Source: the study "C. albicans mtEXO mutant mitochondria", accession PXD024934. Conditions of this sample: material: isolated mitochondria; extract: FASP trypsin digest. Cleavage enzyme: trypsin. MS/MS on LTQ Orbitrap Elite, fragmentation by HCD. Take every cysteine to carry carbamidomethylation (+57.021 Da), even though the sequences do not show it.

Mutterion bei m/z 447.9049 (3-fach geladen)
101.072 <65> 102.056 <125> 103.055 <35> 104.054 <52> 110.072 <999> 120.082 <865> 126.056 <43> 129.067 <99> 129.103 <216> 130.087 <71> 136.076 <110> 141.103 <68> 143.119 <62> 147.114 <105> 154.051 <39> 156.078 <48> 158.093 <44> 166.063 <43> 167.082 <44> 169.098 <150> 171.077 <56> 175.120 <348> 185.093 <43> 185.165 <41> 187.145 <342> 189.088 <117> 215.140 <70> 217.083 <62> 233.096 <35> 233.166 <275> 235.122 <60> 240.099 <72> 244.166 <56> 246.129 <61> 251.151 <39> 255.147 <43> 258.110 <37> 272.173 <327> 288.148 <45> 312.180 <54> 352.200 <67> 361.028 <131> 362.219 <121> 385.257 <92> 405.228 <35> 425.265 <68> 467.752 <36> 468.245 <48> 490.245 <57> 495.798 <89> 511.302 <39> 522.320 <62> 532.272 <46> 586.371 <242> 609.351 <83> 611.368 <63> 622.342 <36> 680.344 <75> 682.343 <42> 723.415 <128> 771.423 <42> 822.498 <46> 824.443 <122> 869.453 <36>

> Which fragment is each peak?
| m/z | ion |
|---|---|
| 101.07 | Imm-Q |
| 102.06 | Imm-E |
| 110.07 | Imm-H |
| 120.08 | Imm-F |
| 158.09 | y(1)-NH3 |
| 175.12 | y(1) |
| 233.17 | a(2) |
| 240.10 | internal EQ-H2O |
| 251.15 | internal HL |
| 255.15 | y(2)-NH3 |
| 258.11 | internal EQ |
| 272.17 | y(2) |
| 385.26 | y(3) |
| 467.75 | y(8)-H2O 2+ |
| 468.25 | y(8)-NH3 2+ |
| 522.32 | y(4) |
| 532.27 | y(9)-H2O 2+ |
| 609.35 | y(5) |
| 824.44 | y(7) |

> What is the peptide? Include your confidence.
FIEQTNSHLPR, probability 99%

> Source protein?
Fatty acid synthase subunit beta (FAS1, P34731), residues 339 to 349; it is shared, with other genes numbering 1.

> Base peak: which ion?
The ion observed at m/z 110.072 is Imm-H. It represents the immonium ion of histidine.